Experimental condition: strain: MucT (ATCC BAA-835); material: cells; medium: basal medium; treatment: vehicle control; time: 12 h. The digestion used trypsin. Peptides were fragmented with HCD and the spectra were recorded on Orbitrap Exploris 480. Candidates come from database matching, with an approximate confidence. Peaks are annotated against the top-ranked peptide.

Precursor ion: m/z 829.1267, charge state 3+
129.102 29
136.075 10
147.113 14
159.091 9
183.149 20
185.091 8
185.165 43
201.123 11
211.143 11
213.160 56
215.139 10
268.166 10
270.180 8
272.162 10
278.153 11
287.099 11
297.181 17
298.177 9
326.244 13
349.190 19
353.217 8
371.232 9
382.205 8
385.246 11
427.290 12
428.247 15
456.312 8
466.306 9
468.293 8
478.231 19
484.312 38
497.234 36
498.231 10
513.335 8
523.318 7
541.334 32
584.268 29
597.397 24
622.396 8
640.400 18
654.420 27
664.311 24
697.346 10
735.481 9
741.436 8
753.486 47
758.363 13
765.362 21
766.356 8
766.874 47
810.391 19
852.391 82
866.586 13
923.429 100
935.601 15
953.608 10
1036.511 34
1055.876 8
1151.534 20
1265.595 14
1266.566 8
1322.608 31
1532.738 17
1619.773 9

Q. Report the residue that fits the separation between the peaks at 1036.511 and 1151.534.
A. Gap: 115.023 | Match: aspartate (D) | Residue mass: 115.027

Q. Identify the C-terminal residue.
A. Lysine (K).

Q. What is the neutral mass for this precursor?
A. 2484.358 Da, found by subtracting 1.00728 from the m/z and multiplying the difference by 3.

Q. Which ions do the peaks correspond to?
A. 129.102 is y1-H2O, 147.113 is y1, 159.091 is imm W, 183.149 is int(PL-CO), 185.091 is int(SP), 185.165 is a2, 201.123 is int(IS), 211.143 is int(PL), 213.160 is b2, 215.139 is int(IT), 268.166 is int(PLG), 270.180 is int(IGV), 272.162 is int(ITG), 278.153 is y2, 287.099 is int(GND), 298.177 is int(ISP), 326.244 is b3, 349.190 is y3, 371.232 is int(VITG), 382.205 is int(PLGN), 385.246 is int(ITGI), 427.290 is b4, 466.306 is b5-H2O, 478.231 is y4, 484.312 is b5, 497.234 is int(PLGND), 597.397 is b6, 654.420 is b7, 664.311 is y5, 735.481 is b8-H2O, 753.486 is b8, 758.363 is y14-NH3^2, 765.362 is y6, 766.874 is y14^2, 810.391 is y15^2, 852.391 is y7, 923.429 is y8, 935.601 is b10-H2O, 953.608 is b10, 1036.511 is y9, 1151.534 is y10, 1265.595 is y11, 1322.608 is y12, 1532.738 is y14, 1619.773 is y15

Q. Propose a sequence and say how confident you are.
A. {"IVITGIGVISPLGNDLASTWEAMK": "highly likely"}

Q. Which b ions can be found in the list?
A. b2, b3, b4, b5, b6, b7, b8 and b10.

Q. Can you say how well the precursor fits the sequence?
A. The calculated m/z equals 829.1172; accordingly, the error equals +11.4 ppm.